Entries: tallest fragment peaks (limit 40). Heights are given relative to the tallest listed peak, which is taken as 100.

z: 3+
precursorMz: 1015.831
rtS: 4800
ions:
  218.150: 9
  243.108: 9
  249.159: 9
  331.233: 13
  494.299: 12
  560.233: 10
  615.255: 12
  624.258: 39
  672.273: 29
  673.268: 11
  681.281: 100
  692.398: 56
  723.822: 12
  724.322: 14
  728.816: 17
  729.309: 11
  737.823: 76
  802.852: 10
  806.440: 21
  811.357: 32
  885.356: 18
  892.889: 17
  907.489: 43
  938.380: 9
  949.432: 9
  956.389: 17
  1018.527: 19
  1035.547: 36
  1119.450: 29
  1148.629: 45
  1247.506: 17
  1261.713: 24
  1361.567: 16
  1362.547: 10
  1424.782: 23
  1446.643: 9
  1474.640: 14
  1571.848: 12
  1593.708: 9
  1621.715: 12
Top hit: ESHDRMEAYQNLFYLLQTNPTYLAK 0.99
PTMs: none | Chemical formula: C137H205N35O42S | Protein: Ras GTPase-activating-like protein IQGAP1 (DPMN_106592, A0A9D4K591) | Residues: 1086-1110 | Species: Dreissena polymorpha | Residues the ladder does not order: E1-E7, P20-T21, A24-K25
Peak labels:
218.15: y2
243.11: QN internal
331.23: y3
494.30: y4
560.23: b9 2+
615.26: b10-H2O 2+
624.26: b10 2+
672.27: b11-H2O 2+
681.28: b11 2+
692.40: y6
728.82: b12-H2O 2+
729.31: b12-NH3 2+
737.82: b12 2+
802.85: b13-NH3 2+
806.44: y7
811.36: b13 2+
885.36: b7
892.89: b14 2+
907.49: y8
938.38: b8-H2O
949.43: b15 2+
956.39: b8
1018.53: y9-NH3
1035.55: y9
1119.45: b9
1148.63: y10
1247.51: b10
1261.71: y11
1424.78: y12
1446.64: a12
1474.64: b12
1571.85: y13
1593.71: a13
1621.72: b13

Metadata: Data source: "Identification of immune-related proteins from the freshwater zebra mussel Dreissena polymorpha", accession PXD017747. Source organism: Dreissena polymorpha. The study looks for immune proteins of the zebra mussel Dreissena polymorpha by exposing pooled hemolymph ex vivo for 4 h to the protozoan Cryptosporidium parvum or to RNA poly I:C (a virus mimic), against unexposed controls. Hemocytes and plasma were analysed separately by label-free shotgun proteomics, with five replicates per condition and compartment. The proteins had been digested by trypsin. Instrument: Q Exactive HF.